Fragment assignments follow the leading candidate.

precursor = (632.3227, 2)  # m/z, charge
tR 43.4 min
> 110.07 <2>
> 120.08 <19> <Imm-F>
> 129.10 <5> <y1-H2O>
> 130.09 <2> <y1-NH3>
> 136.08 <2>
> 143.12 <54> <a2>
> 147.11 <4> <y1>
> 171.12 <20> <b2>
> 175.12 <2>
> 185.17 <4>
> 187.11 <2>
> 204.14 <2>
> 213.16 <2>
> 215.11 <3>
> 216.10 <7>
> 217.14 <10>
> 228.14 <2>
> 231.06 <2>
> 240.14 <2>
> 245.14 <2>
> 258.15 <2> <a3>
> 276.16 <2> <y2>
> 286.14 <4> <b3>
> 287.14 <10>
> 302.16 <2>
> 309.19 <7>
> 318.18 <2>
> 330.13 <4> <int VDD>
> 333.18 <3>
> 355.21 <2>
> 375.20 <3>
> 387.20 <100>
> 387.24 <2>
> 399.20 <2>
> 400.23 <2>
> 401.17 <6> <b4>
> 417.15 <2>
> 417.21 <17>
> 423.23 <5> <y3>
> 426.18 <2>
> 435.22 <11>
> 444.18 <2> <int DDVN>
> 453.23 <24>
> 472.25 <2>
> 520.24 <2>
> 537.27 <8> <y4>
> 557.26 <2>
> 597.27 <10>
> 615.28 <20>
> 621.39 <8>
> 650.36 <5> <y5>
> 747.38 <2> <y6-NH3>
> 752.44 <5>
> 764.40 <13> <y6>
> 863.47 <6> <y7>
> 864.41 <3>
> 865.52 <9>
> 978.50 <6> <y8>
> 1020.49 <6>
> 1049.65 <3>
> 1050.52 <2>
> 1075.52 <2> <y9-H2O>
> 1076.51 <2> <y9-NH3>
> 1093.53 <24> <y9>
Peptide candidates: {"AVDDVNLNFEK": 0.99}
Modifications: none
Molecular formula: C55H86N14O20
Mass error: +13.1 ppm
Explained intensity: 39%
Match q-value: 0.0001
Precursor neutral mass: 1262.631 Da
Order not fixed by the main ion series: A1-V2
Another precursor seems to contribute: TNAILMPHVIR, charge 2, m/z 632.87; its peaks: 175.12 [y1]; 216.10 [b2]; 287.14 [b3]; 400.23 [b4]; 621.39 [y5]; 752.44 [y6]; 865.52 [y7]; 1049.65 [y9]

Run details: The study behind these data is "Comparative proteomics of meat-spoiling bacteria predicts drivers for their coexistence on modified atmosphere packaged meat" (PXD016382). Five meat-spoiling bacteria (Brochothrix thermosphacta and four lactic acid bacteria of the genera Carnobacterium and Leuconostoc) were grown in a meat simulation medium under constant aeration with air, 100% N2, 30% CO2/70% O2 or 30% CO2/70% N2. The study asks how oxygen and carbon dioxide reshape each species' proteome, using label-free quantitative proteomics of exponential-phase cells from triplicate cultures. Experimental condition: material: bacterial cells; medium: meat simulation medium; time: exponential growth phase. The enzyme used for digestion was trypsin. The measurements used Q Exactive HF-X as the mass spectrometer and HCD for fragmentation.